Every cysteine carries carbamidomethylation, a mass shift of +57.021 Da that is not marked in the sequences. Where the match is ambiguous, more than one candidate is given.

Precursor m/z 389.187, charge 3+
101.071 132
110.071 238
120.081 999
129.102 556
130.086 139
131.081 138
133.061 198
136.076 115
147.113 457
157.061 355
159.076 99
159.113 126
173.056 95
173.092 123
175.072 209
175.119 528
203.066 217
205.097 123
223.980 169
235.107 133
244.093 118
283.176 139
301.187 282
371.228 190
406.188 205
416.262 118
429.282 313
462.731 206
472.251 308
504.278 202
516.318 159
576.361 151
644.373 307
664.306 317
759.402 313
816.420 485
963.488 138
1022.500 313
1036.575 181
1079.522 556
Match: none found

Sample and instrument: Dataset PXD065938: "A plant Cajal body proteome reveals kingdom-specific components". The analysed material came from Nicotiana benthamiana. Sample details: material: leaf nuclear fractions and isolated Cajal bodies; extract: fluorescence-activated sorted nuclei and particles, crosslink reversed; method: label-free, Orbitrap Exploris 480, top20 HCD; pooled peak list. Protein digestion was performed with trypsin. The peak lists were processed by MaxQuant, which moves fragments of known charge to their 1+ m/z.